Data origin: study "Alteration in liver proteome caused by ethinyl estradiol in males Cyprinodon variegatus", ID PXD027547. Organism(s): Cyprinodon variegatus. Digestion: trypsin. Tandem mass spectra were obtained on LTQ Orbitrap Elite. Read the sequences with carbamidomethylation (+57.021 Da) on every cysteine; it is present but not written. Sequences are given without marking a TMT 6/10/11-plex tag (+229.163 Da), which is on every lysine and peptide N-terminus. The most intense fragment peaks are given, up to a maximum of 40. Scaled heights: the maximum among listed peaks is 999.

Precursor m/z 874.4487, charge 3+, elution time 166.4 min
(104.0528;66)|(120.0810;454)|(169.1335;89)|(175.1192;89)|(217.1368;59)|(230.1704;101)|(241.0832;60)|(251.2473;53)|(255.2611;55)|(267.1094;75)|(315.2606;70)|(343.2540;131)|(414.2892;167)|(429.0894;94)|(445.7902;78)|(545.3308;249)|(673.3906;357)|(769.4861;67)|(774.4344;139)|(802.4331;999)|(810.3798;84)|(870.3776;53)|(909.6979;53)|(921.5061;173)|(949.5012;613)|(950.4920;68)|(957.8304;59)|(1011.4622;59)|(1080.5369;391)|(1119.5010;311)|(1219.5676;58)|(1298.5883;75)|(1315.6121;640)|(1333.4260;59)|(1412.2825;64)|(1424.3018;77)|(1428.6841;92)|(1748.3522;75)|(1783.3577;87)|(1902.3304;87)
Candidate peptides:
  LAMQEFMILPVGASNFHEAMR - almost certain
Mods: only the fixed ones; Chemical formula: C114[13C]4H186N29[15N]O31S3; Error: +2.9 ppm; Matched intensity: 77%; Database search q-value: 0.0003
Fragment annotation: imm. M 104.0528, imm. F 120.0810, y1 175.1192, intact tag 230.1704, HE internal 267.1094, a1 315.2606, b1 343.2540, b2 414.2892, b3 545.3308, b4 673.3906, a5 774.4344, b5 802.4331, a6 921.5061, b6 949.5012, b7 1080.5369, y10 1119.5010, y12-NH3 1298.5883, y12 1315.6121